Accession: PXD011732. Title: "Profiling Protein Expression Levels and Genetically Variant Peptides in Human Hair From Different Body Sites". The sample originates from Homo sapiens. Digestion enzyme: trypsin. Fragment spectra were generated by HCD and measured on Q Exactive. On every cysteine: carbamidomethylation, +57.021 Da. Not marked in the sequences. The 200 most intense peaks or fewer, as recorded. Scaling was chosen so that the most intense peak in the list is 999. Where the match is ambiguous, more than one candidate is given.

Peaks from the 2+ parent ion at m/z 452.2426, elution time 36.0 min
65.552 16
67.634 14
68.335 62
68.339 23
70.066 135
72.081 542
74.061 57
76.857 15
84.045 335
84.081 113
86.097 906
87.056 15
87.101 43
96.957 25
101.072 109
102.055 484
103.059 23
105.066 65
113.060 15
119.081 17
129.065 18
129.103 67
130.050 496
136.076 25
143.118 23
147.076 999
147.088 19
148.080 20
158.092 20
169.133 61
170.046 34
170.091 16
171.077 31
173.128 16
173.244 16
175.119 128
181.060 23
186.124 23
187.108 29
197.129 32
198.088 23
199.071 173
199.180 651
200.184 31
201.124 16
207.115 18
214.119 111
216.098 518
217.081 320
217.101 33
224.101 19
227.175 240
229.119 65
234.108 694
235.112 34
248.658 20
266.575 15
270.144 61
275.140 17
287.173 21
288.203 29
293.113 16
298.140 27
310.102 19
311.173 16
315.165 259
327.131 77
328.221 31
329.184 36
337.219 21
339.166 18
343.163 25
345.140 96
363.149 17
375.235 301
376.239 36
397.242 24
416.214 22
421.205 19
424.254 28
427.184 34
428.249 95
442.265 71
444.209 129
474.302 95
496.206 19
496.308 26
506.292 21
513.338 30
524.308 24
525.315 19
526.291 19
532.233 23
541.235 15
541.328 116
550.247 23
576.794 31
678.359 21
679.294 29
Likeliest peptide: LITNVESQ (confident)
Mods: none
Elemental formula: C38H66N10O15
Monoisotopic mass: 902.4709 Da
Mass error: -0.3 ppm
Intensity explained: 76%
Cleavages seen: 6 of 7
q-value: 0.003
Measured neutral mass: 902.471 Da
Order not fixed by the main ion series: none
Fragment annotation: imm. V at 72.081 | imm. T at 74.061 | imm. E-H2O at 84.045 | imm. L/I at 86.097 | imm. N at 87.056 | imm. L/I iso1 at 87.101 | imm. Q at 101.072 | imm. E at 102.055 | imm. E iso1 at 103.059 | y1-H2O at 129.065 | y1-NH3 at 130.050 | y1 at 147.076 | y1 iso1 at 148.080 | NV-CO internal at 186.124 | a2 at 199.180 | a2 iso1 at 200.184 | VE-CO internal at 201.124 | NV internal at 214.119 | y2-H2O at 216.098 | y2-NH3 at 217.081 | y2-H2O iso1 at 217.101 | b2 at 227.175 | VE internal at 229.119 | y2 at 234.108 | y2 iso1 at 235.112 | ITN-H2O internal at 311.173 | TNV internal at 315.165 | b3 at 328.221 | ITN internal at 329.184 | y3-H2O at 345.140 | y3 at 363.149 | b4-H2O at 424.254 | ITNV internal at 428.249 | b4 at 442.265 | y4-H2O at 444.209 | a5 at 513.338 | b5-NH3 at 524.308 | b5 at 541.328